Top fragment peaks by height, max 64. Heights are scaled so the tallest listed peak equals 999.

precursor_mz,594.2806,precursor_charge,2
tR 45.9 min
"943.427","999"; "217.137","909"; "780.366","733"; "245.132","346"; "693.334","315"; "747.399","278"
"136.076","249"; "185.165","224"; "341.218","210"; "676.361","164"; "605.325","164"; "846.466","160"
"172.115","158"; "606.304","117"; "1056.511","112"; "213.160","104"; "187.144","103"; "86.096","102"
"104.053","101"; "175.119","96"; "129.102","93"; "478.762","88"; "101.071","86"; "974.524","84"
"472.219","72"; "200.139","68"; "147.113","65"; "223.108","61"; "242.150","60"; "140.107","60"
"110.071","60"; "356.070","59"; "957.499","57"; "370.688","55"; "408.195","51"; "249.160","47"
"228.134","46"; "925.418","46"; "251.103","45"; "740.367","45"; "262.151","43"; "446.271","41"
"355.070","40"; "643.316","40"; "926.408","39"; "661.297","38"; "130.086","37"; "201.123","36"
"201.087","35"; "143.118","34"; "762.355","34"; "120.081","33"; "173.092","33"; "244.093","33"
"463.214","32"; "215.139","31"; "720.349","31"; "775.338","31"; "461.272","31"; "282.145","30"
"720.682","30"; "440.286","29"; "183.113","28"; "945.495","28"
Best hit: MLYSSC(cam)K(prop)SR
Conf.: very likely
Runners-up: none
Modifications: carbamidomethylation on C6 and propionylation on K7
Error: -0.7 ppm
Explained intensity: 59%
Backbone bonds with an ion: 8 of 8
Neutral mass: 1186.547 Da
Stretches of unproven order: none
Fragment ions:
175.119	y1
262.151	y2
446.271	y3
606.304	y4
693.334	y5
780.366	y6
943.427	y7
472.219	y7^2
1056.511	y8
245.132	b2
408.195	b3
926.408	b7
762.355	y6-18
925.418	y7-18
463.214	y7-18^2
217.137	a2
223.108	int. YS-28
251.103	int. YS
86.096	immonium L/I
104.053	immonium M
136.076	immonium Y

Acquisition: Organisms in this study: Escherichia coli and Homo sapiens. Sample details: strain: A549; material: cells; treatment: no fixation; dose: 1 mM labeling reagent; time: 30 min labeling; medium: Ham's F-12K with 10% FBS. Proteins were subjected to digestion with trypsin. How were the spectra acquired? On Orbitrap Eclipse, using HCD.